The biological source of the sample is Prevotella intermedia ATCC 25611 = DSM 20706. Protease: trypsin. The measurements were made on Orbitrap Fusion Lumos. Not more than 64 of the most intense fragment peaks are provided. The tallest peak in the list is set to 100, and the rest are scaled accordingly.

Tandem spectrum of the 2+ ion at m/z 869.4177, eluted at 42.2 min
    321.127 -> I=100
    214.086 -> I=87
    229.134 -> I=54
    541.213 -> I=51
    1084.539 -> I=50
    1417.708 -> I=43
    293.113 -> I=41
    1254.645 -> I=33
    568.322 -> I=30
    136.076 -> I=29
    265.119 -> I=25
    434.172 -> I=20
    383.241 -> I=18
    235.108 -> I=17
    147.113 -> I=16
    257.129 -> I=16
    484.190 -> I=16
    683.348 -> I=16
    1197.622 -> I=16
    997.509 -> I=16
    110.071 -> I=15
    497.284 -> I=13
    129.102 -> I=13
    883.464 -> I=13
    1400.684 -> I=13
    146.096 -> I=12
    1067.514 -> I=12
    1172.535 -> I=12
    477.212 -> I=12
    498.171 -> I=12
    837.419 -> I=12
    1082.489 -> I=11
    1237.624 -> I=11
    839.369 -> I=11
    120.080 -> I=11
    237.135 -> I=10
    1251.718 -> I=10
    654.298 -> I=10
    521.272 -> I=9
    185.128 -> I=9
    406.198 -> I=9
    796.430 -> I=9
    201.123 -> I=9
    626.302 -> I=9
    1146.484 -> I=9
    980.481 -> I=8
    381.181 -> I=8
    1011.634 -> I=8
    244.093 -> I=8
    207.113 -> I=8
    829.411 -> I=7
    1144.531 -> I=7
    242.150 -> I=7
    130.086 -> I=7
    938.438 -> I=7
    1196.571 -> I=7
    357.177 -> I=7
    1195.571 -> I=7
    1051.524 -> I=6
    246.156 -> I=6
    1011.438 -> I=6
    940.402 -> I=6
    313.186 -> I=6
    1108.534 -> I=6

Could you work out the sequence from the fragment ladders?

The precursor ion at m/z 869.4177 carries charge 2+, so its neutral mass is 1736.821 Da.

Take water plus a proton (19.018) as the start and read the y series from the C-terminus:
y1 147.113: +128.095 = K
y3 383.241: +236.128 = a mass that would fit H + V
y4 497.284: +114.043 = N
y5 568.322: +71.038 = A
y6 683.348: +115.026 = D
y7 796.430: +113.082 = L/I
y8 883.464: +87.034 = S
y9 997.509: +114.045 = N
y10 1084.539: +87.030 = S
y11 1197.622: +113.083 = L/I
y12 1254.645: +57.023 = G
y13 1417.708: +163.063 = Y
Remaining mass between the last y ion and MH+: 320.12 = a stretch that the mass alone does not identify

Reading the b ions from the N-terminus, with a proton (1.007) as the start:
b ion 321.127: +320.120 = a stretch that the mass alone does not identify
b ion 484.190: +163.063 = Y
b ion 541.213: +57.023 = G
b ion 654.298: +113.085 = L/I

Together the steps give <gap 320.120>YGLSNSLDAN<gap 236.128>K, with each open stretch written as its mass. L = Leu or Ile.

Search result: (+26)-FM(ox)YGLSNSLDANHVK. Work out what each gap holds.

320.120: (+26)-FM(ox), 320.119 by calculation
236.128: HV, 236.127 by calculation
Its calculated mass is 1736.819 Da, and the precursor gives 1736.821.

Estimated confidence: probable
Marked peaks:
321.127  b2
541.213  b4
1084.539  y10
1417.708  y13
1254.645  y12
568.322  y5
136.076  imm Y
383.241  y3
147.113  y1
257.129  b2-CH4SO
484.190  b3
683.348  y6
1197.622  y11
997.509  y9
110.071  imm H
497.284  y4
129.102  y1-H2O
883.464  y8
1400.684  y13-NH3
146.096  a1
1067.514  y10-NH3
477.212  b4-CH4SO
837.419  precursor-CH4SO^2+
1237.624  y12-NH3
120.080  imm F
237.135  int. HV
654.298  b5
796.430  y7
201.123  int. LS
626.302  a5
980.481  y9-NH3
130.086  y1-NH3